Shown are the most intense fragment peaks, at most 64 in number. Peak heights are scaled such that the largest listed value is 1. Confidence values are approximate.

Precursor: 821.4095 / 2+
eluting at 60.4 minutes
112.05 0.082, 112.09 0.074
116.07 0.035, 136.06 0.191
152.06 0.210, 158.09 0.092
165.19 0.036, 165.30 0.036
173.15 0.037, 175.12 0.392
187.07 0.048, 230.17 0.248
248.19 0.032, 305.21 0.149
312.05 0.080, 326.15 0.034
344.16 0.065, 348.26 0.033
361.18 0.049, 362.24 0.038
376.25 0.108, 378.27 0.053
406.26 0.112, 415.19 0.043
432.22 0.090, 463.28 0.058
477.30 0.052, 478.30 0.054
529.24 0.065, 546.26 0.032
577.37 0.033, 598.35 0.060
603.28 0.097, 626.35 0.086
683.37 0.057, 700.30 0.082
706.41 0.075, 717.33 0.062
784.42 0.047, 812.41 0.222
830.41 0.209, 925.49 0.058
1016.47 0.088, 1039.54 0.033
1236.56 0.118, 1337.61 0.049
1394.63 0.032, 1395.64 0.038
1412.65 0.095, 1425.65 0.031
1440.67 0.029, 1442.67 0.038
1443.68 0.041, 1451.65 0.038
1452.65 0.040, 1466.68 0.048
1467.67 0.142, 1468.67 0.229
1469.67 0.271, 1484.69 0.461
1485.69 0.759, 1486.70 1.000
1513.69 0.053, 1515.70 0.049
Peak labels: 175.12 y1 +R | 361.18 y3 +GE | 432.22 y4 +A | 546.26 y5 +N | 603.28 y6 +G | 717.33 y7 +N | 830.41 y8 +L | 1016.47 y10 +GE | 1236.56 y12 +GY | 406.26 b1 +[+304.2071]-T | 463.28 b2 +G | 626.35 b3 +Y | 683.37 b4 +G | 812.41 b5 +E | 925.49 b6 +L | 1039.54 b7 +N | 158.09 y1-NH3 | 344.16 y3-NH3 | 415.19 y4-NH3 | 529.24 y5-NH3 | 700.30 y7-NH3 | 378.27 a1 | 598.35 a3 | 784.42 a5 | 112.09 immonium R-NH3 | 305.21 tag ion
Peptide call: [+304.2071]-TGYGELNGNAGER [0.99]
Chemical formula: C62[13C]7H109N19[15N]2O25
Monoisotopic mass: 1640.8079 Da
Precursor error: -2.1 ppm
Share of listed intensity explained: 34%
Cleavages seen: 11 of 12
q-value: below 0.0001
Order not fixed by the main ion series: G11-E12

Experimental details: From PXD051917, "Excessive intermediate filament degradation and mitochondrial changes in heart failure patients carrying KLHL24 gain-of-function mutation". Sample from Homo sapiens. Protein digestion was performed with trypsin. Precursors were fragmented using HCD; instrument: Orbitrap Exploris 480.